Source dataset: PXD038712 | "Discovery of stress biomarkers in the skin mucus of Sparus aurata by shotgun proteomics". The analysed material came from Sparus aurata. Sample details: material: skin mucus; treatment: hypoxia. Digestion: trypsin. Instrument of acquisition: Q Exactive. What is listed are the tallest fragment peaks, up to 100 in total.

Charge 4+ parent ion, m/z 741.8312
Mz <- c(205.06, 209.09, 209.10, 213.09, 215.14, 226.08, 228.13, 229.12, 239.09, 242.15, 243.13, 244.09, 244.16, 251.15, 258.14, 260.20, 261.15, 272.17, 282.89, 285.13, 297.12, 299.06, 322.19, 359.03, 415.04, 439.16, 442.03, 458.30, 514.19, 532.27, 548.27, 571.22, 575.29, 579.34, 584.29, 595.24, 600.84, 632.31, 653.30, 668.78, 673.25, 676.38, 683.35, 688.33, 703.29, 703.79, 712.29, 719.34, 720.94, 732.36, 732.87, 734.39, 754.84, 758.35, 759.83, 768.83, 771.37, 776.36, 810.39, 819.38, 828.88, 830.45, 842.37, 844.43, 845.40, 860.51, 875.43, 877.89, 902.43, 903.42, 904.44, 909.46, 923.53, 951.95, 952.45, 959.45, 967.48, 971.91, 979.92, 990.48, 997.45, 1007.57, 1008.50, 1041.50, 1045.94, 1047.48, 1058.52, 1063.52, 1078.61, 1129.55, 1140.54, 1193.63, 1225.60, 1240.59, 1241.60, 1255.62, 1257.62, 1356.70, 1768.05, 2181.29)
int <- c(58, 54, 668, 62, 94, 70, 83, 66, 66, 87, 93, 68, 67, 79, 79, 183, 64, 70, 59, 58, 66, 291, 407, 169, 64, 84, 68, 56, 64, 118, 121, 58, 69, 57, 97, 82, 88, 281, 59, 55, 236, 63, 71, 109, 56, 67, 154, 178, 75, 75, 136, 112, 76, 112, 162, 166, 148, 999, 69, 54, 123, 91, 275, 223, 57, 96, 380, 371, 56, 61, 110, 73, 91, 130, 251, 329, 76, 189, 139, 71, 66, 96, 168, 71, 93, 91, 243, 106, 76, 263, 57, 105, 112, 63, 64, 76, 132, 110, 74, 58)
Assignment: FSHDADPEVSHNSIFAM(ox)GMVGSGTNNAR
Confidence: weak, 45%
Alternative assignments: FSHDADPEVSHNSIFAMGM(ox)VGSGTNNAR - weak, 45%
The fragments leave the site open.
Neutral mass: 2963.296 Da
What each peak is (first sequence): 776.36: y(8) | 875.43: y(9) | 877.89: b(16)^2+ | 632.31: y(6) | 842.37: b(15)^2+ | 673.25: b(6) | 719.34: y(7) | 768.83: b(14)^2+ | 759.83: b(14)-H2O^2+ | 712.29: b(13)^2+ | 979.92: b(18)^2+ | 758.35: y(8)-H2O | 439.16: int HDAD | 575.29: y(5) | 703.79: b(13)-NH3^2+ | 703.29: b(13)-H2O^2+ | 668.78: b(12)^2+